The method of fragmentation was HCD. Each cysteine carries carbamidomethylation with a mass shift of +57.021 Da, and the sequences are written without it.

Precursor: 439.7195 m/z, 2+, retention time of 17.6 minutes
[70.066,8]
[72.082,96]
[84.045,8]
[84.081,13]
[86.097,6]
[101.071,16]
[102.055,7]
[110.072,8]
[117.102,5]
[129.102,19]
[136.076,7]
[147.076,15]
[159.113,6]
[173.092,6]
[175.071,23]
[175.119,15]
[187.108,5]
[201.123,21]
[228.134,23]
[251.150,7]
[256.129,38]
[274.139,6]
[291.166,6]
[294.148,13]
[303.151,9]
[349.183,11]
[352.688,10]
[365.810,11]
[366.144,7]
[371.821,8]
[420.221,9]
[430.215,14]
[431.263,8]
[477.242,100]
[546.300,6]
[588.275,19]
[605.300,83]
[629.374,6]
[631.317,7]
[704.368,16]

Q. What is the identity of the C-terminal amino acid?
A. That is arginine (R).

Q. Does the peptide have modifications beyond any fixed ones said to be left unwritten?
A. Negative.

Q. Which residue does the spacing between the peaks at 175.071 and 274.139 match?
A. The step is 99.068; valine (V) has residue mass 99.068 and matches it.

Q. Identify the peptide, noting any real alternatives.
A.
1. SSVQGASSR (99%)

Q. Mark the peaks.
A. {"175.119": "y1 +R", "349.183": "y3 +SS", "420.221": "y4 +A", "477.242": "y5 +G", "605.300": "y6 +Q", "303.151": "y6²⁺", "704.368": "y7 +V", "352.688": "y7²⁺", "175.071": "b2 +SS", "274.139": "b3 +V", "588.275": "y6-NH3", "294.148": "y6-H2O²⁺", "256.129": "b3-H2O", "147.076": "a2", "159.113": "int SV-CO", "187.108": "int SV", "228.134": "int VQ", "72.082": "immonium V", "84.045": "immonium Q-NH3", "101.071": "immonium Q"}

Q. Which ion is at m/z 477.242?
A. m/z 477.242: y5, the last 5 residues (GASSR), charge 1+.

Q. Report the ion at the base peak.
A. At m/z 477.242: y5, corresponding to the last 5 residues (GASSR), charge 1+.

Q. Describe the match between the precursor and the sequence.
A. The m/z should be 439.7200 in theory, so the error is -1.0 ppm.